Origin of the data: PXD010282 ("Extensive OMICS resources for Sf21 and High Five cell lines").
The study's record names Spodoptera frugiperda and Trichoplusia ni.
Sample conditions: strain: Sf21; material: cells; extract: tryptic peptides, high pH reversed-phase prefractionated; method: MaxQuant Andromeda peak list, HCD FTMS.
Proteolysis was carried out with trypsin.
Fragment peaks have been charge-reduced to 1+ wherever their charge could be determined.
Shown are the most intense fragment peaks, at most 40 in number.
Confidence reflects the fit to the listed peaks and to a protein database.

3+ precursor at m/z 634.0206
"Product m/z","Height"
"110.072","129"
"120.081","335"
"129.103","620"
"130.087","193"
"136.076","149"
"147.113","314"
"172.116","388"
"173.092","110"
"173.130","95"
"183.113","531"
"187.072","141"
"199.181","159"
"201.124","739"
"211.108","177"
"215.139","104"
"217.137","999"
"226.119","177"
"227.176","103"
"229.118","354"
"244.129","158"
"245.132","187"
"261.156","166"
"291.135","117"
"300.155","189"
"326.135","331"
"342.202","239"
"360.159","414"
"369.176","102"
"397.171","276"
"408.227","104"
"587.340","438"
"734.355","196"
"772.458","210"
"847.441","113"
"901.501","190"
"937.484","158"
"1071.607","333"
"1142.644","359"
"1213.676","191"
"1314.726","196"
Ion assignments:
| m/z | ion |
|---|---|
| 129.103 | y1-H2O |
| 130.087 | y1-NH3 |
| 147.113 | y1 |
| 217.137 | a2 |
| 226.119 | internal TAA-H2O |
| 244.129 | internal TAA |
| 245.132 | b2 |
| 300.155 | internal GLE |
| 342.202 | internal LDL |
| 360.159 | b3 |
| 587.340 | y5 |
| 772.458 | y7 |
| 901.501 | y8 |
| 1071.607 | y10 |
| 1142.644 | y11 |
| 1213.676 | y12 |
| 1314.726 | y13 |
Sequence: MLDLLTAAGLEGKPTLEK (99%)
Mods: none
Chemical formula: C84H146N20O27S
Error: +0.7 ppm
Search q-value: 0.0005